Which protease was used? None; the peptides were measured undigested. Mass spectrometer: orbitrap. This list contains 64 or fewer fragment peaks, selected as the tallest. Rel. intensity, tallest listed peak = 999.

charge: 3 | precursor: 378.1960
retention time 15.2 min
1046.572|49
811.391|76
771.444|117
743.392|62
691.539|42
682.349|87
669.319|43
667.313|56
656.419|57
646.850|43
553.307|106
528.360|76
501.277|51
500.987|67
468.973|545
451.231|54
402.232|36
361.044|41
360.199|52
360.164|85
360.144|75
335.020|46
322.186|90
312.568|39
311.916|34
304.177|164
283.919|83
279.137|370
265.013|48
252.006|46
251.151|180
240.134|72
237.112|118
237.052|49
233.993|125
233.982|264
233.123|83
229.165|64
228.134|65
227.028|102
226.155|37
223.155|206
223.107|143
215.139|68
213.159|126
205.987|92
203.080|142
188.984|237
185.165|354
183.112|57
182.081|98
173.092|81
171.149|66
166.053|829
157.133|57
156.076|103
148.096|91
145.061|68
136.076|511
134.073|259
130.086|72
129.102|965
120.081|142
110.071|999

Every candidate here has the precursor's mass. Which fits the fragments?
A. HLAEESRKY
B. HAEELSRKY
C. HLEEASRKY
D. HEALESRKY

A fits best. b and y ions matched to peaks: 8 for A, 3 for B, 4 for C and 5 for D.

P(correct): 0.99
What each peak is:
110.071	immonium H
136.076	immonium Y
182.081	y1
223.155	a2
251.151	b2
304.177	b3-H2O
322.186	b3
451.231	b4
501.277	int. ESRK
553.307	y4
667.313	b6
682.349	y5
811.391	y6